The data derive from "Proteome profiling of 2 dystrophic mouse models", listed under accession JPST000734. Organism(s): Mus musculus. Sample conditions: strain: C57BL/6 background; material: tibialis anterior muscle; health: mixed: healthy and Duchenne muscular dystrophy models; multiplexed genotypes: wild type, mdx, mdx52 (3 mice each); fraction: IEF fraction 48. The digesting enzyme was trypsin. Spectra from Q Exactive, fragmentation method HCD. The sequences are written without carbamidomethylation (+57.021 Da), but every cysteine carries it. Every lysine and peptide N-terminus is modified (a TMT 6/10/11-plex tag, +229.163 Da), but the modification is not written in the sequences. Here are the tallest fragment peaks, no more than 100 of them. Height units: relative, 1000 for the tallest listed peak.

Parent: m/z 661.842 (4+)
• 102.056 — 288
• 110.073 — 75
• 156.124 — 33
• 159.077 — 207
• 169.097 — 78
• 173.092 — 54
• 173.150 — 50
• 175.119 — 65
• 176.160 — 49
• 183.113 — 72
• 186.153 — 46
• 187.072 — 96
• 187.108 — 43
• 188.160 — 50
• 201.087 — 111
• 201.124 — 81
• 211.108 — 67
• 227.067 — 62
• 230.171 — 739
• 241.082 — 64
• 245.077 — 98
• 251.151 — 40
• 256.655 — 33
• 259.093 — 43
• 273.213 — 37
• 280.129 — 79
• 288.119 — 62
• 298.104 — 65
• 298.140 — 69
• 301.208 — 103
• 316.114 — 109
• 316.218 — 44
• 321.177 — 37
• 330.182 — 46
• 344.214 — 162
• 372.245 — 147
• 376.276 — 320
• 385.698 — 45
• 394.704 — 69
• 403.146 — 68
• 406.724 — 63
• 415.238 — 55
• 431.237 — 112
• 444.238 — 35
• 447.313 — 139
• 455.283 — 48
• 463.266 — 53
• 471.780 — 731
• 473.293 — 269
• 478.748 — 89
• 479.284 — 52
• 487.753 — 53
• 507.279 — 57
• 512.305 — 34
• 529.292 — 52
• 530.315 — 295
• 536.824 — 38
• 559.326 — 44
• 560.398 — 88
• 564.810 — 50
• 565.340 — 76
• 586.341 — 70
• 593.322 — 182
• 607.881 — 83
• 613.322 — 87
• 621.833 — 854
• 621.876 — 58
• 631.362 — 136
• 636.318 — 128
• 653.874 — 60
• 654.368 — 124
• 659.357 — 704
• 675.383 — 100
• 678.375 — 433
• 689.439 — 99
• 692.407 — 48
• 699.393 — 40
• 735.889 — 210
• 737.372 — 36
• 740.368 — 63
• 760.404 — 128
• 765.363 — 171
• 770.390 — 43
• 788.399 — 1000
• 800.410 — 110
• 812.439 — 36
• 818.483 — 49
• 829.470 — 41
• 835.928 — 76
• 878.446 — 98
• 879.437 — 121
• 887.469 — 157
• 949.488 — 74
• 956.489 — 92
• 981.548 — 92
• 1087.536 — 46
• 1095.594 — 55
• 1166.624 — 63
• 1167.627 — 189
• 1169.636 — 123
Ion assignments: 376.276: y1 +K, 692.407: y3 +CR, 829.470: y4 +H, 415.238: y4++, 471.780: y5++ +L, 529.292: y6++ +D, 564.810: y7++ +A, 593.322: y8++ +G, 621.833: y9++ +G, 678.375: y10++ +L, 735.889: y11++ +D, 800.410: y12++ +E, 835.928: y13++ +A, 879.437: y14++ +S, 301.208: b1 +A, 372.245: b2 +A, 473.293: b3 +T, 530.315: b4 +G, 659.357: b5 +E, 788.399: b6 +E, 887.469: b7 +V, 675.383: y3-NH3, 812.439: y4-NH3, 406.724: y4-NH3++, 463.266: y5-NH3++, 1167.627: y8-H2O, 613.322: y9-NH3++, 455.283: b3-H2O, 512.305: b4-H2O, 770.390: b6-H2O, 956.489: b8-H2O, 273.213: a1, 631.362: a5, 760.404: a6, 159.077: internal-TG, 169.097: internal-VS-H2O, 173.092: internal-AT, 187.072: internal-GE, 187.108: internal-VS, 201.087: internal-AE, 227.067: internal-ED-H2O, 241.082: internal-EE-H2O, 245.077: internal-ED, 251.151: internal-LH, 259.093: internal-EE, 288.119: internal-TGE, 298.104: internal-GEE-H2O, 316.114: internal-GEE, 403.146: internal-SAED, 102.056: immonium E, 110.073: immonium H, 230.171: tag ion
Top candidate: AATGEEVSAEDLGGADLHCRK - 0.99
PTMs: only the fixed ones | Molecular formula: C104[13C]8H184N30[15N]2O39S | Cleavages seen: 19 of 20 | Protein match: Methylcrotonoyl-CoA carboxylase beta chain, mitochondrial (Mccc2, Q3ULD5) | Residues: 249-269 | Residues the ladder does not order: C19-R20